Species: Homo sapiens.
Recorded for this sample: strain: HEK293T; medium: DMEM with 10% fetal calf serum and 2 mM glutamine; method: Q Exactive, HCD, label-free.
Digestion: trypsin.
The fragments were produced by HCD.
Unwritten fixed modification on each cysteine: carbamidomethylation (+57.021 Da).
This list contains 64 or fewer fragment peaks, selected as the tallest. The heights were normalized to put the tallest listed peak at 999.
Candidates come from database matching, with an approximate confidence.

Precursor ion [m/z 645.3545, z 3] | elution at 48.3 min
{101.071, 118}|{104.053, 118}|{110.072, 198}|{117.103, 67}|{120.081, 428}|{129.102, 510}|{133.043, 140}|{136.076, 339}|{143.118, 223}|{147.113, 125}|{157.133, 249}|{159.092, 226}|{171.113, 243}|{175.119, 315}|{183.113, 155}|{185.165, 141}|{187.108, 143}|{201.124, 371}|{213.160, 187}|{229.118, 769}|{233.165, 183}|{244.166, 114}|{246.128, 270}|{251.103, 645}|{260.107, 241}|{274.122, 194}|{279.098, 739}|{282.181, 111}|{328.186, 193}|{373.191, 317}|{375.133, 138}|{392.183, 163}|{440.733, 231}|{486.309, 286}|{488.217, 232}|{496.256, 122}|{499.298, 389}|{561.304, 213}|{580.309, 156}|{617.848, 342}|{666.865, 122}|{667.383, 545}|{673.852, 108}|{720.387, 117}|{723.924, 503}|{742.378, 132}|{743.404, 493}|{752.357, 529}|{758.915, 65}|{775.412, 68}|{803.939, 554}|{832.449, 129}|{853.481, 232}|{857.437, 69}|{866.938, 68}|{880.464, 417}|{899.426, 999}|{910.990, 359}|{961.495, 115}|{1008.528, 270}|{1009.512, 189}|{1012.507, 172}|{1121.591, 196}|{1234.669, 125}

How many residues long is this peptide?
17 residues in total.

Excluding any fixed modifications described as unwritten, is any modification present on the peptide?
The answer is no.

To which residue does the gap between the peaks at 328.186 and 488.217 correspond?
The residue matching the gap of 160.031 is cysteine (C) with carbamidomethylation, residue mass 160.031.

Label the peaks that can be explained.
175.119: y1 +R, 486.309: y4 +PTI, 743.404: y7 +GAE, 880.464: y8 +H, 440.733: y8 2+, 1008.528: y9 +Q, 1121.591: y10 +L, 561.304: y10 2+, 617.848: y11 2+ +L, 667.383: y12 2+ +V, 723.924: y13 2+ +I, 803.939: y14 2+ +C, 853.481: y15 2+ +V, 910.990: y16 2+ +D, 229.118: b2 +ID, 328.186: b3 +V, 488.217: b4 +C, 496.256: y9-NH3 2+, 201.124: a2, 185.165: int. IV-CO, 213.160: int. IV, 246.128: int. CI-CO, 260.107: int. VC, 274.122: int. CI, 373.191: int. VCI, 375.133: int. DVC, 101.071: immonium Q, 110.072: immonium H, 133.043: immonium C(cam)

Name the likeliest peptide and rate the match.
- IDVCIVLLQHGAEPTIR, 99%

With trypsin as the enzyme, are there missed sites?
No missed cleavages.

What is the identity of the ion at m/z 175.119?
Peak m/z 175.119 -> y1: the last residue (R), charge 1+.

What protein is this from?
Poly [ADP-ribose] polymerase tankyrase-2 (TNKS2, Q9H2K2), residues 137 to 153.

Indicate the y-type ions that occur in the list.
y1, y4, y7, y8, y9, y10, y11, y12, y13, y14, y15 and y16.